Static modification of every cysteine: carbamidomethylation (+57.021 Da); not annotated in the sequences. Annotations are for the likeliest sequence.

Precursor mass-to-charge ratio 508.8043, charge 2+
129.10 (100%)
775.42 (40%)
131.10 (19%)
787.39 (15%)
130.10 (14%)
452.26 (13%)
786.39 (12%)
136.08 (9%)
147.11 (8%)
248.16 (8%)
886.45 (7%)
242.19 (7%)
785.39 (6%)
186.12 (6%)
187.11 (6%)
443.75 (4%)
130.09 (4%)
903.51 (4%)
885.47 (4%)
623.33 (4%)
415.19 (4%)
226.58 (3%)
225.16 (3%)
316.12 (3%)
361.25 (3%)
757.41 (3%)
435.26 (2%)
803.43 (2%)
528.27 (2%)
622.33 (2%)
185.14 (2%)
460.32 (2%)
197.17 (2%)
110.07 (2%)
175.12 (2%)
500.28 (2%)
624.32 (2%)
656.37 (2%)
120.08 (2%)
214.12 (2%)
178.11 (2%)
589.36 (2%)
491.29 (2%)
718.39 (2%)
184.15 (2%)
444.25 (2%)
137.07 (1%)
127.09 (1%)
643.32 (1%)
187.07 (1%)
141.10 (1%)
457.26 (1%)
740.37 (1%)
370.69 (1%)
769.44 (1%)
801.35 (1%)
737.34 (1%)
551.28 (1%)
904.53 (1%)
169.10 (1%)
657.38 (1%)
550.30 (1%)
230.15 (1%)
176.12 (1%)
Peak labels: 129.10 -> y1-H2O | 130.09 -> y1-NH3 | 147.11 -> y1 | 225.16 -> b2-NH3 | 230.15 -> y2-H2O | 242.19 -> b2 | 248.16 -> y2 | 316.12 -> GEE internal | 361.25 -> y3 | 415.19 -> GEEV internal | 443.75 -> y8-NH3(2+) | 452.26 -> y8(2+) | 460.32 -> y4 | 589.36 -> y5 | 656.37 -> b6 | 718.39 -> y6 | 757.41 -> y7-H2O | 769.44 -> b7 | 775.42 -> y7 | 903.51 -> y8
Candidates, best first:
1. LKGEEVLTK (confidence 0.99)
PTMs: none | Formula: C45H81N11O15 | Precursor error: +2.6 ppm | Intensity explained: 58% | Bond coverage: 8 of 8 | Neutral mass: 1015.594 Da | Order not shown by the fragments: none

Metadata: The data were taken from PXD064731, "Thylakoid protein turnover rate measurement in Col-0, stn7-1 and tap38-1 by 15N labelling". Material from Arabidopsis thaliana was analysed. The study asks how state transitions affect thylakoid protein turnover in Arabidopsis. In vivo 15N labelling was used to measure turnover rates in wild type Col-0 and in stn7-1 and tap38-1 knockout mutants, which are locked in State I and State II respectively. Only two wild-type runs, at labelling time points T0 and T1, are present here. Sample conditions: strain: Col-0; genotype: wild type; treatment: 15N metabolic labelling. Peptides were produced with trypsin as the protease. Note that the data were acquired on Orbitrap Exploris 240 with HCD fragmentation.